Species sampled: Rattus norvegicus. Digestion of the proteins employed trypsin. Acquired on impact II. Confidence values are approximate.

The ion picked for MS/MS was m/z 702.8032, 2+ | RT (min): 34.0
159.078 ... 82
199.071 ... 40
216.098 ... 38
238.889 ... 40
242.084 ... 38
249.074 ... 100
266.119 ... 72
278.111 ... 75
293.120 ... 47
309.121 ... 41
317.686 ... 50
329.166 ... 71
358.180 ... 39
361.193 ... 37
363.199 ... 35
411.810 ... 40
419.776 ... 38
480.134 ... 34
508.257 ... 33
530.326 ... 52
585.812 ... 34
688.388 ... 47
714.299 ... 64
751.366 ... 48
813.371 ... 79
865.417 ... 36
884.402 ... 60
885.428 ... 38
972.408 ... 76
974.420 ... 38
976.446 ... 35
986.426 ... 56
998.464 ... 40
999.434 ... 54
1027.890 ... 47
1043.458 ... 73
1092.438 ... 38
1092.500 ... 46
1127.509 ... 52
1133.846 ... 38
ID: GGYENAVHSGALDD
Confidence: confident
Mods: none | Error: -2.5 ppm | Bond coverage: 8 of 13 | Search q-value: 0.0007 | Taxon: Rattus norvegicus | Observed mass: 1403.592 Da | Termini: one end was not made by the enzyme | Residues whose order the peaks leave open: G1-Y3, H8-G10
Peak identities:
249.074 y2
813.371 y8
972.408 b10
278.111 b3
1043.458 b11
714.299 y7
884.402 y9
1127.509 y11
998.464 y10
216.098 int SGA